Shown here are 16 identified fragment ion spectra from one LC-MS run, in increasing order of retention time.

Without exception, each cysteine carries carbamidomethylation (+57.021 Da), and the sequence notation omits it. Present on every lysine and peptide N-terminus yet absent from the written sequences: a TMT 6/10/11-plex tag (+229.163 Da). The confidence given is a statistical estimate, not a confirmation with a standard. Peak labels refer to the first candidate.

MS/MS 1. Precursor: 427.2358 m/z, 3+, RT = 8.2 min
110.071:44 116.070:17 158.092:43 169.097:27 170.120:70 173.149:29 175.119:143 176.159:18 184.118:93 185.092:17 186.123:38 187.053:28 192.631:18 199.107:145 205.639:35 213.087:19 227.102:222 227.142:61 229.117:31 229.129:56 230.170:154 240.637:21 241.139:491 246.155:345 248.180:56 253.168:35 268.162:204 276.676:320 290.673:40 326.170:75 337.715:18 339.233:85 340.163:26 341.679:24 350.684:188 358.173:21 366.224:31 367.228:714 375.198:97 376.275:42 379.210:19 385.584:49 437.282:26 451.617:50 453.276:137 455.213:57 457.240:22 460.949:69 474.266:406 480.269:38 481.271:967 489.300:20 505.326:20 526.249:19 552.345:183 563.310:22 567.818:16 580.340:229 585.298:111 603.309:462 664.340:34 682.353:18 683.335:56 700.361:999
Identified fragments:
175.119 → y1 +R
246.155 → y2 +A
375.198 → y3 +E
474.266 → y4 +V
603.309 → y5 +E
700.361 → y6 +P
350.684 → y6^2
457.240 → y8^2 +NV
367.228 → b1 +H
184.118 → b1^2
481.271 → b2 +N
241.139 → b2^2
580.340 → b3 +V
290.673 → b3^2
158.092 → y1-17
229.129 → y2-17
358.173 → y3-17
585.298 → y5-18
682.353 → y6-18
683.335 → y6-17
341.679 → y6-18^2
563.310 → b3-17
339.233 → a1
453.276 → a2
552.345 → a3
199.107 → internal-PE-28
227.102 → internal-PE
229.117 → internal-EV
326.170 → internal-VPE
455.213 → internal-PEVE
526.249 → internal-PEVEA
110.071 → H immonium
230.170 → cleaved tag
Peptide matches:
* HNVPEVEAR	99%

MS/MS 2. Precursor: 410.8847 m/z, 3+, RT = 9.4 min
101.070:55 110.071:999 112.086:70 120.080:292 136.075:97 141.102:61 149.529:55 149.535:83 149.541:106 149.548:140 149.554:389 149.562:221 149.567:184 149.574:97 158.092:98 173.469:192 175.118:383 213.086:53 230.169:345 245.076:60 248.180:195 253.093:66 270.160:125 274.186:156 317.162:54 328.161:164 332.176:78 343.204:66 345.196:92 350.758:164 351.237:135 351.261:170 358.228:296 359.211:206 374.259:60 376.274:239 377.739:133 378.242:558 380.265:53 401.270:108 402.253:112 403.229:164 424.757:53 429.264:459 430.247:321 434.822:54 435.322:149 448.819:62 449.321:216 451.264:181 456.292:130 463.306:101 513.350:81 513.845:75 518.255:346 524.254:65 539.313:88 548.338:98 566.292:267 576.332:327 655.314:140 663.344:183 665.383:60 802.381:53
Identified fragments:
175.118 → y1 +R
274.186 → y2 +V
403.229 → y3 +E
518.255 → y4 +D
655.314 → y5 +H
328.161 → y5^2
802.381 → y6 +F
358.228 → b1 +Q
429.264 → b2 +A
576.332 → b3 +F
158.092 → y1-17
401.270 → a2
548.338 → a3
101.070 → Q immonium
110.071 → H immonium
112.086 → R-17 immonium
120.080 → F immonium
230.169 → cleaved tag
Peptide matches:
* QAFHDEVR	99%

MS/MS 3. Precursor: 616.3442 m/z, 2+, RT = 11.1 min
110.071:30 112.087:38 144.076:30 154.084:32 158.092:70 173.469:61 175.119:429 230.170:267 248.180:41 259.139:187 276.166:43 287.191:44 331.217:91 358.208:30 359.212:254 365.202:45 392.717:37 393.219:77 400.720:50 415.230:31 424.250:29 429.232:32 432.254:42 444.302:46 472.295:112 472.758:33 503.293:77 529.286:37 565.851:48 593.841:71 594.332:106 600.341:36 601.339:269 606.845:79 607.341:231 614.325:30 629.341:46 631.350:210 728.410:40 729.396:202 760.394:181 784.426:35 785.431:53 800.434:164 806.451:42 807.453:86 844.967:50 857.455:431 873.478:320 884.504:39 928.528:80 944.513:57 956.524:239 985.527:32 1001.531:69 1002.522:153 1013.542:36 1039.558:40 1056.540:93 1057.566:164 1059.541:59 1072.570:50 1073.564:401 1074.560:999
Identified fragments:
175.119 → y1 +R
276.166 → y2 +T
432.254 → y4 +GV
503.293 → y5 +A
631.350 → y6 +Q
760.394 → y7 +E
873.478 → y8 +I
359.212 → b1 +E
472.295 → b2 +I
601.339 → b3 +E
729.396 → b4 +Q
800.434 → b5 +A
857.455 → b6 +G
956.524 → b7 +V
1057.566 → b8 +T
158.092 → y1-17
259.139 → y2-17
358.208 → y3-17
415.230 → y4-17
614.325 → y6-17
1039.558 → b8-18
331.217 → a1
444.302 → a2
928.528 → a7
607.341 → prec-18^2
112.087 → R-17 immonium
230.170 → cleaved tag
Peptide matches:
* EIEQAGVTR	99%

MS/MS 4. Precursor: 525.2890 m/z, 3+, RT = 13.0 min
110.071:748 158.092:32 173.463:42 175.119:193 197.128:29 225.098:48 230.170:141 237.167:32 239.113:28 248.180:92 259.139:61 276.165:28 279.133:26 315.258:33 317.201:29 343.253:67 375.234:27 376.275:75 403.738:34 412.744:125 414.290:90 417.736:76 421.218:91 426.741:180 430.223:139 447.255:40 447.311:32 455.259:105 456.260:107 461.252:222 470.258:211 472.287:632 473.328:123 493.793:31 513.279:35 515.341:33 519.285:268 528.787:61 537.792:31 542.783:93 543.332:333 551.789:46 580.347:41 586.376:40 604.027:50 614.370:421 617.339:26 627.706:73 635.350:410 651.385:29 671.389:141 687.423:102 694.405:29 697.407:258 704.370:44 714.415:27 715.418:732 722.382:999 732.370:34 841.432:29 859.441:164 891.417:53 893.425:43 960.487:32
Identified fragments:
175.119 → y1 +R
276.165 → y2 +T
375.234 → y3 +V
472.287 → y4 +P
635.350 → y5 +Y
722.382 → y6 +S
859.441 → y7 +H
430.223 → y7^2
960.487 → y8 +T
343.253 → b1 +I
414.290 → b2 +A
543.332 → b3 +E
614.370 → b4 +A
715.418 → b5 +T
426.741 → b6^2 +H
470.258 → b7^2 +S
551.789 → b8^2 +Y
158.092 → y1-17
259.139 → y2-17
455.259 → y4-17
617.339 → y5-18
704.370 → y6-18
841.432 → y7-18
421.218 → y7-18^2
697.407 → b5-18
417.736 → b6-18^2
461.252 → b7-18^2
542.783 → b8-18^2
315.258 → a1
515.341 → a3
586.376 → a4
687.423 → a5
519.285 → prec-18^3
197.128 → internal-PV
225.098 → internal-HS
239.113 → internal-TH
110.071 → H immonium
230.170 → cleaved tag
Peptide matches:
* IAEATHSYPVTR	99%

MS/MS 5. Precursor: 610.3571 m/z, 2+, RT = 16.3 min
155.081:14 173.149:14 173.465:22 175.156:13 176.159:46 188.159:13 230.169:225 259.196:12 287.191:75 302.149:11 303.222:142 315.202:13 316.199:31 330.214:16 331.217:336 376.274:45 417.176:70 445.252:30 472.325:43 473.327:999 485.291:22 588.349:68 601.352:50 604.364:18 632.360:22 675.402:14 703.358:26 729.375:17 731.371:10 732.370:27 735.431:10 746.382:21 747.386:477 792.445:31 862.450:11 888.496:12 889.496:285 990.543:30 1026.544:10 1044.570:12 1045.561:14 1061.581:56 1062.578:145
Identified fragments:
376.274 → y1 +K
473.327 → y2 +P
588.349 → y3 +D
792.445 → y5 +GF
889.496 → y6 +P
445.252 → y6^2
331.217 → b1 +T
485.291 → b3 +PG
632.360 → b4 +F
747.386 → b5 +D
729.375 → b5-18
303.222 → a1
604.364 → a4
601.352 → prec-18^2
155.081 → internal-PG
302.149 → internal-PGF
417.176 → internal-PGFD
230.169 → cleaved tag
Peptide matches:
* TPGFDPK	99%

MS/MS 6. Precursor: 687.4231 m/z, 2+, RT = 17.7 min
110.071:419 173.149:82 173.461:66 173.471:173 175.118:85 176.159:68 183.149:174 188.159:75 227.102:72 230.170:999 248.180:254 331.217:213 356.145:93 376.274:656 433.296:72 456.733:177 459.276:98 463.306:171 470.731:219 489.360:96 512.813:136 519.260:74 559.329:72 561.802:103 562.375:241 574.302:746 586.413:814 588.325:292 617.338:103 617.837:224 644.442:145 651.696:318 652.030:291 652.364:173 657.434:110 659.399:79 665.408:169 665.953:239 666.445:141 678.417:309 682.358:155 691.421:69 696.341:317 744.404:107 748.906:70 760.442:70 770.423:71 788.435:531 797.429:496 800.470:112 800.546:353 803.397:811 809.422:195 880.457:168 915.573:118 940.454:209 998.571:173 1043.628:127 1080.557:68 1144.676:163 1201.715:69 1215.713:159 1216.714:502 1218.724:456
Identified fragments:
376.274 → y1 +K
489.360 → y2 +I
586.413 → y3 +P
800.546 → y5 +LT
915.573 → y6 +D
1043.628 → y7 +Q
331.217 → b1 +T
459.276 → b2 +Q
574.302 → b3 +D
788.435 → b5 +LT
998.571 → b7 +PI
770.423 → b5-18
760.442 → a5
678.417 → prec-18^2
230.170 → cleaved tag
Peptide matches:
* TQDLTPIK	99%

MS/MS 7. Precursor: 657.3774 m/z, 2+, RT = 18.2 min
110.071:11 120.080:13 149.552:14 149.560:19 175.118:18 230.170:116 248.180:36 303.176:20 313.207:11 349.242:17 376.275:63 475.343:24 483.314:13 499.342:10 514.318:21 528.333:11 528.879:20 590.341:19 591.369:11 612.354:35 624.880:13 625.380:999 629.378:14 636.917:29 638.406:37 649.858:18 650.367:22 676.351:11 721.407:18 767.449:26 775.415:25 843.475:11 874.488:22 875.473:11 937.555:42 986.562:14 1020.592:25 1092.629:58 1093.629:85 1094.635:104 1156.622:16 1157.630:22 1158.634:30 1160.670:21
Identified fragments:
376.275 → y1 +K
475.343 → y2 +V
638.406 → y3 +Y
767.449 → y4 +E
937.555 → y6 +GL
676.351 → b4
483.314 → b3-64
612.354 → b4-64
775.415 → b5-64
874.488 → b6-64
625.380 → prec-64^2
230.170 → cleaved tag
Peptide matches:
* M[Oxidation]GLEYVK	90%

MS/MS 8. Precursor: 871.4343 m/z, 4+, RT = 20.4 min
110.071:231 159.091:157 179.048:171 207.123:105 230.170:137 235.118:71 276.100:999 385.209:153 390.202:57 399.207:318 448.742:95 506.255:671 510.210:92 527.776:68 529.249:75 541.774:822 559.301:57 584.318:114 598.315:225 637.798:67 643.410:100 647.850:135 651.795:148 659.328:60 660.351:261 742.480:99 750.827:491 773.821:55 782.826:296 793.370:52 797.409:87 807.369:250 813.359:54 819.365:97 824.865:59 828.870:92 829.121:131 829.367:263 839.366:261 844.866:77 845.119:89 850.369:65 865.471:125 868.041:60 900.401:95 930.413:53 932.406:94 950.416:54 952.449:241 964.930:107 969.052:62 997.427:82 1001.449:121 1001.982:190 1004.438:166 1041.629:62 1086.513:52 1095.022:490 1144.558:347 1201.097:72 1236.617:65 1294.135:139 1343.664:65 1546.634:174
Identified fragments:
659.328 → y7
819.365 → y8 +C
1004.438 → y10 +GQ
1546.634 → y16
773.821 → y16^2
952.449 → y17^2 +K
1001.982 → y18^2 +V
1095.022 → y19^2 +W
1144.558 → y20^2 +V
1201.097 → y21^2 +I
1236.617 → y22^2 +A
1294.135 → y23^2 +D
1343.664 → y24^2 +V
559.301 → b3 +TNN
660.351 → b4 +T
797.409 → b5 +H
399.207 → b5^2
448.742 → b6^2 +V
506.255 → b7^2 +D
541.774 → b8^2 +A
598.315 → b9^2 +I
647.850 → b10^2 +V
969.052 → b13^2 +WVK
1086.513 → y19-17^2
390.202 → b5-18^2
643.410 → internal-WVK
742.480 → internal-VWVK
110.071 → H immonium
159.091 → W immonium
230.170 → cleaved tag
Peptide matches:
* TNNTHVDAIVWVKPGGESDGQCGMAGAPR	99%

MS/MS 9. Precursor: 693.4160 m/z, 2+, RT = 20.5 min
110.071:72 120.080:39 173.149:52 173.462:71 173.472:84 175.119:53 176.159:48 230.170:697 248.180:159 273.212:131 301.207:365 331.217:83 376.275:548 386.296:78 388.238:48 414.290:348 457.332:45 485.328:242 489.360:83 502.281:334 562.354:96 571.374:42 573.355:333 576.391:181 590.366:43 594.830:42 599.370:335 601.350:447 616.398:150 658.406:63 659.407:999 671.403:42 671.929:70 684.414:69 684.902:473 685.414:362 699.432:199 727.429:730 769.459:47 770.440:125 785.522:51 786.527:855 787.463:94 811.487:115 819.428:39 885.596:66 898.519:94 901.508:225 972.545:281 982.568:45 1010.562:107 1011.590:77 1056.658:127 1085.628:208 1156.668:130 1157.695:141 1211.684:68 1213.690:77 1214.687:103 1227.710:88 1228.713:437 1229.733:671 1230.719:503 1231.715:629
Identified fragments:
376.275 → y1 +K
562.354 → y2 +W
659.407 → y3 +P
787.463 → y4 +Q
901.508 → y5 +N
972.545 → y6 +A
1085.628 → y7 +L
301.207 → b1 +A
414.290 → b2 +L
485.328 → b3 +A
599.370 → b4 +N
727.429 → b5 +Q
1010.562 → b7 +PW
769.459 → y4-18
770.440 → y4-17
273.212 → a1
386.296 → a2
457.332 → a3
571.374 → a4
699.432 → a5
982.568 → a7
684.414 → prec-18^2
684.902 → prec-17^2
230.170 → cleaved tag
Peptide matches:
* ALANQPWK	99%
Probable second peptide in the scan: TGNVPISLK/2 at m/z 693.94, with b2 388.238, y2 489.360, b3 502.281, y3 576.391, b4 601.350, y5 786.527, b6 811.487, y6 885.596, b7 898.519, y8 1056.658

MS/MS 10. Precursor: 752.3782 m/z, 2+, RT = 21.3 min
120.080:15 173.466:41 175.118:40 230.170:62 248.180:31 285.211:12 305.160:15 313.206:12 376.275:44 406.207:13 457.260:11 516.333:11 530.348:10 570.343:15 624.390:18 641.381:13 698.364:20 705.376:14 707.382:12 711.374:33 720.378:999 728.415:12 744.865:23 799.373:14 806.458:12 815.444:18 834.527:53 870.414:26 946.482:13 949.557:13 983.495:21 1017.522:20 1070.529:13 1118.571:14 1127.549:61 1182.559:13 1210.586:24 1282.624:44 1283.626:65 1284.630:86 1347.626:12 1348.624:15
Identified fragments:
175.118 → y1 +R
799.373 → y7
870.414 → y8 +A
983.495 → y9 +I
1070.529 → y10 +S
1127.549 → y11 +G
705.376 → b5
1182.559 → b10
305.160 → y2-17
406.207 → y3-17
457.260 → b3-64
570.343 → b4-64
641.381 → b5-64
728.415 → b6-64
815.444 → b7-64
946.482 → b8-64
1017.522 → b9-64
1118.571 → b10-64
720.378 → prec-64^2
120.080 → F immonium
230.170 → cleaved tag
Peptide matches:
* M[Oxidation]GSIASSMATFR	90%

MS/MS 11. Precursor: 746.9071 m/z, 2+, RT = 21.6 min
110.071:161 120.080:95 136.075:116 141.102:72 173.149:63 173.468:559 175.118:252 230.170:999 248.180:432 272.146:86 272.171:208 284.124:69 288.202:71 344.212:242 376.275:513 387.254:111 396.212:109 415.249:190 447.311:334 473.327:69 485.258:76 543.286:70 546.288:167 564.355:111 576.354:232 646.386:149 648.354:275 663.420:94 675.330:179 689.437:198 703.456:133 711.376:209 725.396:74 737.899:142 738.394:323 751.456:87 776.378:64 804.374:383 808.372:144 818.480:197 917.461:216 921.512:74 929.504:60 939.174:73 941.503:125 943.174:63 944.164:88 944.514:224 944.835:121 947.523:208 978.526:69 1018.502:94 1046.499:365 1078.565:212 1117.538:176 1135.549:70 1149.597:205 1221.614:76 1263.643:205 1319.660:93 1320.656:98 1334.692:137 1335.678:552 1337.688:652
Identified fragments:
376.275 → y1 +K
447.311 → y2 +A
576.354 → y3 +E
689.437 → y4 +L
818.480 → y5 +E
947.523 → y6 +E
1078.565 → y7 +M
1149.597 → y8 +A
344.212 → b1 +N
415.249 → b2 +A
546.288 → b3 +M
675.330 → b4 +E
804.374 → b5 +E
917.461 → b6 +L
1046.499 → b7 +E
1117.538 → b8 +A
929.504 → y6-18
387.254 → a2
776.378 → a5
1018.502 → a7
737.899 → prec-18^2
738.394 → prec-17^2
230.170 → cleaved tag
Peptide matches:
* NAMEELEAK	99%

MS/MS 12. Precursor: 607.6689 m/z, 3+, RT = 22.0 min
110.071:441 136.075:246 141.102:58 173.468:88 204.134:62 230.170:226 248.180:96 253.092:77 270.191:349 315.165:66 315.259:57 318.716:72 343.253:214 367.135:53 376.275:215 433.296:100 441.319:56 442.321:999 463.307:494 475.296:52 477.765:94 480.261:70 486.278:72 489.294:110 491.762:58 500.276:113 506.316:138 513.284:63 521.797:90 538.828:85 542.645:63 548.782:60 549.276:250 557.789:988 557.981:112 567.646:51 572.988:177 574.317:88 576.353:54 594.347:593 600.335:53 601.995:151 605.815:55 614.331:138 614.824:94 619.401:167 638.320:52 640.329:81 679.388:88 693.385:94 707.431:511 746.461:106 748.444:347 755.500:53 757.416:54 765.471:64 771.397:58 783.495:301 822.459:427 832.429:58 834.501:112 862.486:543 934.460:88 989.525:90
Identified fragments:
376.275 → y1 +K
463.307 → y2 +S
594.347 → y3 +M
707.431 → y4 +L
822.459 → y5 +D
480.261 → y6^2 +H
343.253 → b1 +I
506.316 → b2 +Y
619.401 → b3 +I
748.444 → b4 +E
862.486 → b5 +N
500.276 → b6^2 +H
557.789 → b7^2 +D
614.331 → b8^2 +L
491.762 → b6-17^2
548.782 → b7-18^2
549.276 → b7-17^2
605.815 → b8-17^2
315.259 → a1
601.995 → prec-17^3
253.092 → internal-HD
367.135 → internal-NHD
110.071 → H immonium
136.075 → Y immonium
230.170 → cleaved tag
Peptide matches:
* IYIENHDLMSK	99%

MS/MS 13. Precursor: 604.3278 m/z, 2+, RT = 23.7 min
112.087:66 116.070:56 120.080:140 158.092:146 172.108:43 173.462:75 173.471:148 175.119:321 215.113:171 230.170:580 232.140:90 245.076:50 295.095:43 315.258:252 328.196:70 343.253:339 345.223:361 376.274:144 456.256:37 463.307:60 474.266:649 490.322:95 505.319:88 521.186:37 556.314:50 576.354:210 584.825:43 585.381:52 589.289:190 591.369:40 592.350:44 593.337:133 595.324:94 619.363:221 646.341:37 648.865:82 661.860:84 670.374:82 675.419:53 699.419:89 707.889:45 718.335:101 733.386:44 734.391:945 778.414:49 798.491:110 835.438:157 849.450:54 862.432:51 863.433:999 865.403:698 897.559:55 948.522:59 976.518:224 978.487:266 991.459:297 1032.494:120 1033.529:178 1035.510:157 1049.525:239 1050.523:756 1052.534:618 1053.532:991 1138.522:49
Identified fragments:
175.119 → y1 +R
232.140 → y2 +G
345.223 → y3 +I
474.266 → y4 +E
589.289 → y5 +D
718.335 → y6 +E
865.403 → y7 +F
343.253 → b1 +I
490.322 → b2 +F
619.363 → b3 +E
734.391 → b4 +D
863.433 → b5 +E
976.518 → b6 +I
1033.529 → b7 +G
158.092 → y1-17
215.113 → y2-17
328.196 → y3-17
456.256 → y4-18
315.258 → a1
591.369 → a3
835.438 → a5
948.522 → a6
595.324 → prec-18^2
245.076 → internal-ED
521.186 → internal-FEDE
112.087 → R-17 immonium
120.080 → F immonium
230.170 → cleaved tag
Peptide matches:
* IFEDEIGR	99%

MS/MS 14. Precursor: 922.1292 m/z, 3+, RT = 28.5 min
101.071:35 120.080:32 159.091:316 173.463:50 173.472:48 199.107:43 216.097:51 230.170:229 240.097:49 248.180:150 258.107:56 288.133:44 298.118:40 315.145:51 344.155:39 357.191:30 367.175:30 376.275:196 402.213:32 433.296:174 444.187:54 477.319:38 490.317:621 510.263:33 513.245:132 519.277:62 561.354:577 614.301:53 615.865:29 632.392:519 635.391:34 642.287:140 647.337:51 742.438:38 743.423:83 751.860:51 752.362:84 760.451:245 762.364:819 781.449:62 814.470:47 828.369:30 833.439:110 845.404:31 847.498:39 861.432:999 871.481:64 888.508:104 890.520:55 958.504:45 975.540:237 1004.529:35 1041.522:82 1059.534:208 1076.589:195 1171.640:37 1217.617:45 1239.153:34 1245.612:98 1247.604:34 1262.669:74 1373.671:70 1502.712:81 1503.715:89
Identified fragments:
376.275 → y1 +K
433.296 → y2 +G
490.317 → y3 +G
561.354 → y4 +A
632.392 → y5 +A
760.451 → y6 +Q
888.508 → y7 +Q
975.540 → y8 +S
1076.589 → y9 +T
1262.669 → y10 +W
519.277 → b3 +TGM
647.337 → b4 +Q
762.364 → b5 +D
861.432 → b6 +V
1059.534 → b8 +PT
1245.612 → b9 +W
1373.671 → b10 +Q
1502.712 → b11 +E
743.423 → y6-17
871.481 → y7-17
1041.522 → b8-18
833.439 → a6
1217.617 → a9
199.107 → internal-PT
216.097 → internal-SQ
240.097 → internal-QE-18
258.107 → internal-QE
288.133 → internal-TW
315.145 → internal-WQ
344.155 → internal-SQQ
444.187 → internal-WQE
513.245 → internal-PTWQ
642.287 → internal-PTWQE
828.369 → internal-PTWQEW
101.071 → Q immonium
159.091 → W immonium
230.170 → cleaved tag
1503.715 → b11 13C
Peptide matches:
* TGMQDVPTWQEWTSQQAAGGK	99%

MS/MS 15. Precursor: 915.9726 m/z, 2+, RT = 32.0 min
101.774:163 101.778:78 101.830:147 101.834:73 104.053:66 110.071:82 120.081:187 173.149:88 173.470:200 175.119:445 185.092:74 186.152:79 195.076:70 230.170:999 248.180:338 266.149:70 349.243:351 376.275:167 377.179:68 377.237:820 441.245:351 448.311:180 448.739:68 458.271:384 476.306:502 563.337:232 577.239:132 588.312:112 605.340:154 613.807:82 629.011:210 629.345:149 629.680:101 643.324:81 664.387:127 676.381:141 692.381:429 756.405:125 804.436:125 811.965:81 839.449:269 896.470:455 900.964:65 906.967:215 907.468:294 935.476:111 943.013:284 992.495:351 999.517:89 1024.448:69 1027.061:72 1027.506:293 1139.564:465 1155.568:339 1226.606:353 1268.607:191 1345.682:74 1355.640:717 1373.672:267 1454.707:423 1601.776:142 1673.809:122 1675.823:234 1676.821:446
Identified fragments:
175.119 → y1 +R
458.271 → y4 +PSV
605.340 → y5 +F
676.381 → y6 +A
804.436 → y7 +Q
935.476 → y8 +M
992.495 → y9 +G
1139.564 → y10 +F
1268.607 → y11 +E
1355.640 → y12 +S
1454.707 → y13 +V
377.237 → b1 +F
476.306 → b2 +V
563.337 → b3 +S
692.381 → b4 +E
839.449 → b5 +F
896.470 → b6 +G
1027.506 → b7 +M
1155.568 → b8 +Q
1226.606 → b9 +A
1373.672 → b10 +F
441.245 → y4-17
588.312 → y5-17
349.243 → a1
448.311 → a2
664.387 → a4
999.517 → a7
1345.682 → a10
906.967 → prec-18^2
185.092 → internal-PS
104.053 → M immonium
120.081 → F immonium
230.170 → cleaved tag
907.468 → prec-18^2 13C
Peptide matches:
* FVSEFGMQAFPSVR	99%

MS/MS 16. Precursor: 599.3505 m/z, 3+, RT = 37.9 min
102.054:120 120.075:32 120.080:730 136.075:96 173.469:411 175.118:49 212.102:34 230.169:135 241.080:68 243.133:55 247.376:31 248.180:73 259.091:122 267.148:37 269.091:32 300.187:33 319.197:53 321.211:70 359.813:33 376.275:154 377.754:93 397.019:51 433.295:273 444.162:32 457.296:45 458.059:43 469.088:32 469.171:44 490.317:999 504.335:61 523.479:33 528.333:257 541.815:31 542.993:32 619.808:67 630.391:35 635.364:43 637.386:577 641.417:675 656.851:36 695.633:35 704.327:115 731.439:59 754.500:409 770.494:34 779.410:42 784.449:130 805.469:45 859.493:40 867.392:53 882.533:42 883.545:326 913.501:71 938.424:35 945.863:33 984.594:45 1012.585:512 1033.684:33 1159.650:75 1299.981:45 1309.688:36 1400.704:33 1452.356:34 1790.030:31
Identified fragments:
376.275 → y1 +K
433.295 → y2 +G
490.317 → y3 +G
637.386 → y4 +F
319.197 → y4^2
784.449 → y5 +F
913.501 → y6 +E
457.296 → b2 +VQ
528.333 → b3 +A
641.417 → b4 +L
754.500 → b5 +I
883.545 → b6 +E
1012.585 → b7 +E
1159.650 → b8 +F
984.594 → a7
241.080 → internal-EE-18
243.133 → internal-IE
259.091 → internal-EE
102.054 → E immonium
120.080 → F immonium
230.169 → cleaved tag
Peptide matches:
* VQALIEEFFGGK	99%

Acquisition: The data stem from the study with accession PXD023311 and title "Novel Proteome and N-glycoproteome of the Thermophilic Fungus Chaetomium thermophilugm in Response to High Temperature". Biological source: Thermochaetoides thermophila. Sample details: strain: CGMCC 3.17990; material: mycelium; medium: CCM medium; time: 3 days growth; temperature: 30, 50 and 55 °C mixed in one TMT set; fraction: 5. Protease used: trypsin. Recorded with HCD fragmentation (instrument: Q Exactive Plus).